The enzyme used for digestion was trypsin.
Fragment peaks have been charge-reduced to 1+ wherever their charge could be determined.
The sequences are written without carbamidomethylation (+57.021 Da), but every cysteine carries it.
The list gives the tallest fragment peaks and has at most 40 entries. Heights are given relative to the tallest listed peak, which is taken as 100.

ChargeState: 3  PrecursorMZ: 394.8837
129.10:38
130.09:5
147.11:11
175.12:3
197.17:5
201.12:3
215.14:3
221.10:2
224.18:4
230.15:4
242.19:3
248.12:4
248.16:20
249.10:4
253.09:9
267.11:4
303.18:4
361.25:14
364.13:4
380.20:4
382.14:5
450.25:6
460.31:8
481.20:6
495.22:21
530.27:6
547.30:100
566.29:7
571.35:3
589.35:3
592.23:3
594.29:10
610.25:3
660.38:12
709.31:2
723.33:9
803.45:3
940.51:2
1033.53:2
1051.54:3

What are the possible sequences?
  LEHDVEVLTK (99%)

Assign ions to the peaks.
y1-H2O (129.10) | y1-NH3 (130.09) | y1 (147.11) | a2 (215.14) | y2-H2O (230.15) | b4++ (248.12) | y2 (248.16) | y3 (361.25) | int(EHD-H2O) (364.13) | b3 (380.20) | int(EHD) (382.14) | y4 (460.31) | int(EHDV) (481.20) | b4 (495.22) | a5 (566.29) | y5-H2O (571.35) | y5 (589.35) | b5 (594.29) | b6 (723.33) | y7 (803.45) | y8 (940.51) | y9-H2O (1051.54)

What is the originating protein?
Thyroid receptor-interacting protein 11-like isoform X1 (LOC113505488, A0A7E5WV30, Trichoplusia ni), residues 267 to 276.

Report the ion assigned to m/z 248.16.
For m/z 248.16, the assignment is y2: the last 2 residues (TK), charge 1+.